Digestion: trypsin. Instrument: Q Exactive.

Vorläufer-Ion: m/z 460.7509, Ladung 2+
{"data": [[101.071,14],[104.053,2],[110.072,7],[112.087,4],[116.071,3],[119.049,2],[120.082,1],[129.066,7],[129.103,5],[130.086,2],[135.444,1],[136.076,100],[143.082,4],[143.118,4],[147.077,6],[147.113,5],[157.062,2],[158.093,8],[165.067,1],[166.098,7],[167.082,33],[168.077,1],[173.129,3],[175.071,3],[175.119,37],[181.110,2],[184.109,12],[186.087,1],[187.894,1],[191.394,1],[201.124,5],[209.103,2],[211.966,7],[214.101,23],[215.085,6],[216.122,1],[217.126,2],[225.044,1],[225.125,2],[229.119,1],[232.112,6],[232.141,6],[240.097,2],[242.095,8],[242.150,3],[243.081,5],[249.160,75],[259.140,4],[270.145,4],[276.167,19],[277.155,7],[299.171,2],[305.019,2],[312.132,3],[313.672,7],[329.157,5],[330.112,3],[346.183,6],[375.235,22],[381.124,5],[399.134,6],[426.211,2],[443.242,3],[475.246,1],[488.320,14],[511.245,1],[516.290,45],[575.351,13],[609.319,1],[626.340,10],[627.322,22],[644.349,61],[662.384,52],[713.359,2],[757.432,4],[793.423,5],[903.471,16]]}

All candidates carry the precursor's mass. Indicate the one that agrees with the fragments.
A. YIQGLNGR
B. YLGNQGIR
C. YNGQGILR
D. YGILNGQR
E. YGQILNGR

Best fit: A

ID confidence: almost certain
Fragment assignments:
101.071 imm Q
112.087 imm R-NH3
136.076 imm Y
158.093 y1-NH3
175.119 y1
186.087 internal QG
232.141 y2
242.150 internal IQ
249.160 a2
277.155 b2
299.171 internal IQG
329.157 y3-NH3
346.183 y3
516.290 y5
627.322 y6-NH3
644.349 y6
757.432 y7